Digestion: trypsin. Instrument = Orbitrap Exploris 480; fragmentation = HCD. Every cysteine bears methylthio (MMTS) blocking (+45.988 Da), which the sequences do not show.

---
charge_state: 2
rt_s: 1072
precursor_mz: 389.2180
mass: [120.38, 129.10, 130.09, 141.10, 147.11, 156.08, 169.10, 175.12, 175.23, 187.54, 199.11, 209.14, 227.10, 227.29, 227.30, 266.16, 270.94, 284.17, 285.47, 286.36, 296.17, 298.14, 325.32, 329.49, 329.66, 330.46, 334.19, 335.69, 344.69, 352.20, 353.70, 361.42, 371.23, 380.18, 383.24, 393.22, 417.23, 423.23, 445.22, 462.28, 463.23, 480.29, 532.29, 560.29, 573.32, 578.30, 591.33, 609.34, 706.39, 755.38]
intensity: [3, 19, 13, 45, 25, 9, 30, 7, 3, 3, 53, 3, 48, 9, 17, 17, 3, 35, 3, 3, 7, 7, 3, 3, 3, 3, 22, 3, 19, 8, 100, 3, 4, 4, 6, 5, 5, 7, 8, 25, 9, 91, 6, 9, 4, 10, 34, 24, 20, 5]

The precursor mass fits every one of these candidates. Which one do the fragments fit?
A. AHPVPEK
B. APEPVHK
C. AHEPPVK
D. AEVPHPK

The answer is B, APEPVHK.

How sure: 99%
Fragment matches:
129.10: y1-H2O
130.09: y1-NH3
141.10: a2
147.11: y1
169.10: b2
199.11: internal PE-CO
227.10: internal PE
266.16: y2-H2O
284.17: y2
296.17: y5-H2O++
298.14: b3
334.19: internal PVH
344.69: y6-H2O++
353.70: y6++
383.24: y3
423.23: internal PEPV
462.28: y4-H2O
463.23: internal EPVH
480.29: y4
560.29: internal PEPVH
591.33: y5-H2O
609.34: y5
706.39: y6